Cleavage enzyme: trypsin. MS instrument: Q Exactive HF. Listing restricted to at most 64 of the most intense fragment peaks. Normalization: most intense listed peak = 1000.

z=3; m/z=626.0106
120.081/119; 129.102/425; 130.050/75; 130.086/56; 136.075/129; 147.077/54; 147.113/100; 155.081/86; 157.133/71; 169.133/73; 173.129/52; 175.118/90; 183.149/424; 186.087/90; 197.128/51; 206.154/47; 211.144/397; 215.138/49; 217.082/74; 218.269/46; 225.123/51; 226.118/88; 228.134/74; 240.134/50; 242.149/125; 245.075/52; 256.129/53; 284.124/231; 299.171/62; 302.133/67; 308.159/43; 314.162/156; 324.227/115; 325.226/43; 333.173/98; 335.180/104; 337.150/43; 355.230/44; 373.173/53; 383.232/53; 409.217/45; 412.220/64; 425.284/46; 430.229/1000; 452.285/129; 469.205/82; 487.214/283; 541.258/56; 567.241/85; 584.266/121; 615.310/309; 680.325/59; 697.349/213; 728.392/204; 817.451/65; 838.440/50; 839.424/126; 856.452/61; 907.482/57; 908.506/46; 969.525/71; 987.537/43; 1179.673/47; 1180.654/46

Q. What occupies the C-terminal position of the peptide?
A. Lysine, i.e. K.

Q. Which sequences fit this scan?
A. DEKNPIPLLQIGQPGEK
Confidence: firm

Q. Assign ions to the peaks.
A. y1-H2O = 129.102 | y1-NH3 = 130.086 | y1 = 147.113 | PG internal = 155.081 | PI-CO internal = 183.149 | GQ internal = 186.087 | PI internal = 211.144 | a2 = 217.082 | QP internal = 226.118 | LQ internal = 242.149 | b2 = 245.075 | b5-NH3 2+ = 284.124 | QIG internal = 299.171 | y6 2+ = 308.159 | IPL internal = 324.227 | y3 = 333.173 | LLQ internal = 355.230 | b3 = 373.173 | y4-H2O = 412.220 | y4 = 430.229 | PLLQ internal = 452.285 | b4-H2O = 469.205 | b4 = 487.214 | y5-NH3 = 541.258 | b5-NH3 = 567.241 | b5 = 584.266 | y6 = 615.310 | b6-NH3 = 680.325 | b6 = 697.349 | y7 = 728.392 | y8-H2O = 838.440 | y8-NH3 = 839.424 | y8 = 856.452 | b8 = 907.482 | y9 = 969.525 | y11 = 1179.673

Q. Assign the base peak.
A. The peak at m/z 430.229 belongs to y4, i.e. the last 4 residues (PGEK), charge 1+.